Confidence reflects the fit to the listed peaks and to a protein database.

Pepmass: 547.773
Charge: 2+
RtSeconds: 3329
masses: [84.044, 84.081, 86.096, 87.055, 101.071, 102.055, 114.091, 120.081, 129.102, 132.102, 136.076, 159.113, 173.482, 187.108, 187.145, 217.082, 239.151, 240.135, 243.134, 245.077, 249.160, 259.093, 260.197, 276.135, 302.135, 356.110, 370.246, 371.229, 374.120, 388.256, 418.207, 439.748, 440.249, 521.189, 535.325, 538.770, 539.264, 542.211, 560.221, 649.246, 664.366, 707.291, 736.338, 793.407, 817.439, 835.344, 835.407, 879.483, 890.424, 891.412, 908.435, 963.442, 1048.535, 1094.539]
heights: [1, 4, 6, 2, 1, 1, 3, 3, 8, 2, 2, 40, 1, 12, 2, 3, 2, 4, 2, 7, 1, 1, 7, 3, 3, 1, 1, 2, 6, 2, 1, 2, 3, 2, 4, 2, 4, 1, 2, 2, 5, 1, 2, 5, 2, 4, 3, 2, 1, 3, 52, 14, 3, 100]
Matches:
#1 SVDEEFQKL (confident)
Modified residues: none
Monoisotopic mass: 1093.5292 Da
Explained intensity: 87%
Protein match: Transcription initiation factor IIE subunit beta (GTF2E2, P29084)
Position in protein: 211-219
Measured neutral mass: 1093.531 Da
Residues the ladder does not order: S1-V2
Fragment assignments:
p	1094.539
y7	908.435
a2	159.113
b8	963.442
b2	187.108
y2	260.197
internal DE	245.077
L/I immonium	86.096
internal DEE	374.120
y5	664.366
y6	793.407
y4	535.325
K-NH3 immonium	84.081
b7	835.344
p-NH3++	539.264
F immonium	120.081
y7-NH3	891.412
y1-H2O	114.091
internal DE-CO	217.082
b3	302.135
internal FQ	276.135
y1	132.102
internal DEEF	521.189
b5	560.221
y3-NH3	371.229
p-H2O++	538.770
y3	388.256
Q immonium	101.071
E-H2O immonium	84.044
b5-H2O	542.211
internal DEE-H2O	356.110
y3-H2O	370.246
y7-H2O	890.424
b6	707.291
internal EE	259.093
E immonium	102.055

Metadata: The sample comes from Homo sapiens. Experimental condition: run type: fraction series; strain: SK-N-MC expressing HLA-A*02:01; material: cells; health: Ewing sarcoma; treatment: untreated; extract: HLA class I peptides (bb7.2 immunoprecipitation); fraction: 9. The peptides were analyzed without enzymatic digestion. MS/MS acquired on Orbitrap Fusion.